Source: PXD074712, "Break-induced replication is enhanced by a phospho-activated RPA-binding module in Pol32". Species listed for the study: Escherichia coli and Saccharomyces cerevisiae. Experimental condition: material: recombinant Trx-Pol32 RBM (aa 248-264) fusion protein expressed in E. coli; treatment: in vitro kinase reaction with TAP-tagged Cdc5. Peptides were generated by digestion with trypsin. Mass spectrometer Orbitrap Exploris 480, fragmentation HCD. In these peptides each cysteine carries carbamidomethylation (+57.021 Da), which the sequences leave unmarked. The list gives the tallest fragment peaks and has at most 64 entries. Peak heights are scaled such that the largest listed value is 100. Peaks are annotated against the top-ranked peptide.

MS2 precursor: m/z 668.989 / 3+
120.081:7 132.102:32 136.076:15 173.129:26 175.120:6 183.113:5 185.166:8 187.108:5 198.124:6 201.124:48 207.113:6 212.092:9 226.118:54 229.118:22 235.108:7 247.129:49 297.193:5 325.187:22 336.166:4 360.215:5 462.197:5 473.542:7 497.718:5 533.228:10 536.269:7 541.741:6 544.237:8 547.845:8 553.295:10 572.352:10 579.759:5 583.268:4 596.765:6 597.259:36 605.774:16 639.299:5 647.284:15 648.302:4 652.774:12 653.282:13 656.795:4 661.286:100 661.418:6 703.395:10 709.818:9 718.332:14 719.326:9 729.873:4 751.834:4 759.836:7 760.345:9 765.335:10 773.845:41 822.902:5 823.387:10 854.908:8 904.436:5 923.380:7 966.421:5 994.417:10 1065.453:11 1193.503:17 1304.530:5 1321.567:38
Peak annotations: y1+ (132.102), y2+ (247.129), y3+ (360.215), b2+ (235.108), b8+ (923.380), b8++ (462.197), b9+ (994.417), b9++ (497.718), b10+ (1065.453), b10++ (533.228), b11+ (1193.503), b11++ (597.259), b12+ (1321.567), b12++ (661.286), b13++ (709.818), b14++ (773.845), b15++ (823.387), y2-H2O+ (229.118), b12-NH3+ (1304.530), b12-NH3++ (652.774), b14-NH3++ (765.335), a2+ (207.113), a9+ (966.421), int QP-CO (198.124), int QP (226.118), int PQV (325.187), Imm-Y (136.076)
Call: YAGNEHNHAAQQPQVLDI (prob. 99%)
Mods: none; Formula: C86H129N27O29; Calculated mass: 2003.9450 Da; Intensity explained: 62%; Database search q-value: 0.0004; Species: Escherichia coli